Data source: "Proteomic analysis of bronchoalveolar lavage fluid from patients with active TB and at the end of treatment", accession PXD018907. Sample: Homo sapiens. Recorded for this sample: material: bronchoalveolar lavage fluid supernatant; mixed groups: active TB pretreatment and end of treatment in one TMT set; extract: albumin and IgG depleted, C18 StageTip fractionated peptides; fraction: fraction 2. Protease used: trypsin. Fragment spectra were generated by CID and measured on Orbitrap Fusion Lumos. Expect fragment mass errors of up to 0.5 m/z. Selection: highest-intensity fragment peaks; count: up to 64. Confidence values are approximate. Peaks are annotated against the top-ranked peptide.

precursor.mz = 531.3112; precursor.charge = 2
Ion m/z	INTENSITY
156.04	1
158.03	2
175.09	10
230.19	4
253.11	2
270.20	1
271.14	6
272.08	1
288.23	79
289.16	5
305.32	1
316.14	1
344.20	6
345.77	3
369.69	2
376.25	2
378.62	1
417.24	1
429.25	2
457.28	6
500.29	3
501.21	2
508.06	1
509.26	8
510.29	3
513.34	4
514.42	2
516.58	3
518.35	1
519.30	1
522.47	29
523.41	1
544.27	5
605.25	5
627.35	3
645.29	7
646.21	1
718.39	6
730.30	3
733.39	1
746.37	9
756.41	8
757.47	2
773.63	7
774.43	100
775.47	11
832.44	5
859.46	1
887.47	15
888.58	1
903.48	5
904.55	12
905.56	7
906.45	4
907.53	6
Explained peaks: 175.09 y1, 288.23 y2, 417.24 y3, 605.25 y5, 718.39 y6, 344.20 b1, 457.28 b2, 544.27 b3, 645.29 b4, 774.43 b5, 887.47 b6, 271.14 y2-NH3, 500.29 y4-H2O, 627.35 b4-H2O, 756.41 b5-H2O, 429.25 a2, 746.37 a5, 522.47 precursor-H2O++, 646.21 b4 isotope, 757.47 b5-H2O isotope, 775.47 b5 isotope, 888.58 b6 isotope
ID: (+229.16)-NLSTEIR
Confidence in the match: near certain
PTMs: a TMT 6/10/11-plex tag on the N-terminus | Monoisotopic mass: 1060.6080 Da | Precursor error: -0.1 ppm | Intensity explained: 75% | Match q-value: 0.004 | Source protein: Transmembrane channel-like protein 5 (TMC5, Q6UXY8) | Protein's organism: Homo sapiens | Order taken from the database: none